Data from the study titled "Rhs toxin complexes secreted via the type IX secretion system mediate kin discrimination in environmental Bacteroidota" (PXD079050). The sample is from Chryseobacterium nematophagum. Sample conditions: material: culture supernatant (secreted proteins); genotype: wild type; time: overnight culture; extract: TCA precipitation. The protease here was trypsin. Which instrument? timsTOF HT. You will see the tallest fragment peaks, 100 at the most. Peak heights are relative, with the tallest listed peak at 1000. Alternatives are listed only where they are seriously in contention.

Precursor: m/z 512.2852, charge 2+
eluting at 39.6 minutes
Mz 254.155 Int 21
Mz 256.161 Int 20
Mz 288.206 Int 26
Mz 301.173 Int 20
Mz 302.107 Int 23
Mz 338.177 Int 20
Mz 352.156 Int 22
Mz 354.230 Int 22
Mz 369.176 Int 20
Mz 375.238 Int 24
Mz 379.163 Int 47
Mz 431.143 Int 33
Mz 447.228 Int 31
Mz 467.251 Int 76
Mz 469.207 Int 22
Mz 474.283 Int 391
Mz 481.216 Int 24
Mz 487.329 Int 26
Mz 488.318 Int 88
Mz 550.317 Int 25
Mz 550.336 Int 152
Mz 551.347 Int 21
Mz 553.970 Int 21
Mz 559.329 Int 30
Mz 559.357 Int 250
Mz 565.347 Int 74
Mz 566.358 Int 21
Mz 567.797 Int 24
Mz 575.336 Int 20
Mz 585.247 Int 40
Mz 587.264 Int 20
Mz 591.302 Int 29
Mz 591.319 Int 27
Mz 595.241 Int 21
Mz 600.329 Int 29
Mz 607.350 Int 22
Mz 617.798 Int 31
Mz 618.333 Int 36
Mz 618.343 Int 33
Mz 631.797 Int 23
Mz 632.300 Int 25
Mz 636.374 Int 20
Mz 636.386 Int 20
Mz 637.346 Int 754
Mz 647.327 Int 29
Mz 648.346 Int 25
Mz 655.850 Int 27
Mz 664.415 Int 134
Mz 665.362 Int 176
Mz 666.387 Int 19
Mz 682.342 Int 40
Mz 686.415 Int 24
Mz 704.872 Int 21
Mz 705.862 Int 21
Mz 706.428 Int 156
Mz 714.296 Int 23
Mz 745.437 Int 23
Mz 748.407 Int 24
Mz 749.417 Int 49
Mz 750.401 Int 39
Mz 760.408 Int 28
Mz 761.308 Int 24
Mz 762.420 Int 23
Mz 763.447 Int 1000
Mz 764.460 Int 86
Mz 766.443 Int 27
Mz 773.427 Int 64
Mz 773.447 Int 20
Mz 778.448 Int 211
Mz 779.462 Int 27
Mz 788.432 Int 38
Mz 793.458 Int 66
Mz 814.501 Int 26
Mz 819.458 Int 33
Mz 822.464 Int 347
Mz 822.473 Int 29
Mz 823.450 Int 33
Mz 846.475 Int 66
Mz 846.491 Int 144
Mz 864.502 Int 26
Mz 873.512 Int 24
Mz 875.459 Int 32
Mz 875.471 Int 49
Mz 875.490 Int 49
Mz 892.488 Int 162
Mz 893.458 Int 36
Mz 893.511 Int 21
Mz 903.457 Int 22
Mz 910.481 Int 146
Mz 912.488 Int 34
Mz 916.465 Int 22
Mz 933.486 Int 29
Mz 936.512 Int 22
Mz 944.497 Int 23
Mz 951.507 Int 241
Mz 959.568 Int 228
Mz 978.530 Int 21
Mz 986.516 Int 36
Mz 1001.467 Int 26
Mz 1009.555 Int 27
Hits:
- LM[Oxidation]GFALTVR, probability 99%
Elemental formula: C46H78N12O12S
Theoretical neutral mass: 1022.5583 Da
Mass error: -2.4 ppm
Bond coverage: 6 of 8
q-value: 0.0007
Measured neutral mass: 1022.556 Da
Order not shown by the fragments: T7-R9
Marked peaks:
375.24 → y3
447.23 → y8-NH3++
488.32 → y4
559.36 → y5
706.43 → y6
745.44 → y7-H2O
763.45 → y7
893.46 → y8-NH3
910.48 → y8